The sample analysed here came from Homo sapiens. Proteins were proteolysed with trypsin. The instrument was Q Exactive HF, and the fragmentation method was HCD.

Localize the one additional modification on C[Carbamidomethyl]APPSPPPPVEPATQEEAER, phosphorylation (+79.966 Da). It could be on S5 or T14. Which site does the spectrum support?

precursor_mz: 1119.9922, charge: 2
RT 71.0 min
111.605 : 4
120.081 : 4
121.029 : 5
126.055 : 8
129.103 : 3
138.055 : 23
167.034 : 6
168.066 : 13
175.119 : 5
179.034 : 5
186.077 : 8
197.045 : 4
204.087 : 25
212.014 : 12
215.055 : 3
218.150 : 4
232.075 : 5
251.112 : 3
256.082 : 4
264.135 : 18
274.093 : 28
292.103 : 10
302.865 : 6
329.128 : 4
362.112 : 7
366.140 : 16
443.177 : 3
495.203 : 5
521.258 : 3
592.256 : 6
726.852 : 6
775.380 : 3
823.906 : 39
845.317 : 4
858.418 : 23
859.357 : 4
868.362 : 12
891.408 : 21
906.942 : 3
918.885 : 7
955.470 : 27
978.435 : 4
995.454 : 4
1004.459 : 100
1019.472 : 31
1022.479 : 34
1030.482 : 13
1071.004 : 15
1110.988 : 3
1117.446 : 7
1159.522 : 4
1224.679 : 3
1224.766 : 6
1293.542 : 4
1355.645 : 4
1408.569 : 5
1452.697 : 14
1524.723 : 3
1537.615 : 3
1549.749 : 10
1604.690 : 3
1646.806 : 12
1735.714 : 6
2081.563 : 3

Putting the modification on S5 matches y15++ at 823.906, y9 at 1030.482 and y13 at 1452.697; putting it on T14 does not. Localized to S5: C[Carbamidomethyl]APPS[Phospho]PPPPVEPATQEEAER.

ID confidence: secure
Matched peaks: 175.119: y1, 1030.482: y9, 1159.522: y10, 1355.645: y12, 1452.697: y13, 726.852: y13++, 1549.749: y14, 775.380: y14++, 1646.806: y15, 823.906: y15++, 1004.459: y18++, 232.075: b2, 329.128: b3, 858.418: y16-H3PO4++, 906.942: y17-H3PO4++, 955.470: y18-H3PO4++, 995.454: y18-H2O++, 495.203: b5-H3PO4, 592.256: b6-H3PO4, 1071.004: precursor-H3PO4++, 1110.988: precursor-H2O++, 362.112: int. PPS[Phospho]